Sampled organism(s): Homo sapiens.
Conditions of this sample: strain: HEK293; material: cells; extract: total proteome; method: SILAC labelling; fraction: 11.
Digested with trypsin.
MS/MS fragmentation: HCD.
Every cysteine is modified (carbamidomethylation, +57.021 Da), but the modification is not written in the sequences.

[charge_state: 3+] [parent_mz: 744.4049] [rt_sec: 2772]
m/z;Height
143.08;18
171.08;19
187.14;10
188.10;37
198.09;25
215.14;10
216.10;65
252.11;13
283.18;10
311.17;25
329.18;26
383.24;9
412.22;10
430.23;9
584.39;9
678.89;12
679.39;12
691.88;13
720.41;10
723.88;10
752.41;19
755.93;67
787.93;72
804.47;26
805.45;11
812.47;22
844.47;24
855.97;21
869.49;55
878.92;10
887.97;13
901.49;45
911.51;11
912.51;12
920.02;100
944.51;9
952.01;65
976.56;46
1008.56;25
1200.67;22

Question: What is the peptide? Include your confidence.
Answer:
  NTLTNIAM(+15.99)RPGLEGYALPRK 0.99

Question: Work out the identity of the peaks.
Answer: 584.39 is y5; 804.47 is y7; 1200.67 is y11; 678.89 is y12 2+; 752.41 is y13 2+; 787.93 is y14 2+; 844.47 is y15 2+; 901.49 is y16 2+; 952.01 is y17 2+; 1008.56 is y18 2+; 216.10 is b2; 329.18 is b3; 430.23 is b4; 383.24 is y3-NH3; 720.41 is y13-CH4SO 2+; 755.93 is y14-CH4SO 2+; 812.47 is y15-CH4SO 2+; 869.49 is y16-CH4SO 2+; 920.02 is y17-CH4SO 2+; 976.56 is y18-CH4SO 2+; 198.09 is b2-H2O; 311.17 is b3-H2O; 412.22 is b4-H2O; 188.10 is a2; 187.14 is internal TL-CO; 215.14 is internal TL; 679.39 is y12 2+ isotope

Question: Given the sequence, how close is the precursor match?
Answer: We calculate m/z 744.4037, so the error is +1.6 ppm.

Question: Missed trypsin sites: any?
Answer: 1, on the C-terminal side of R19.

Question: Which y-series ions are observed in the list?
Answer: y5, y7, y11, y12, y13, y14, y15, y16, y17 and y18.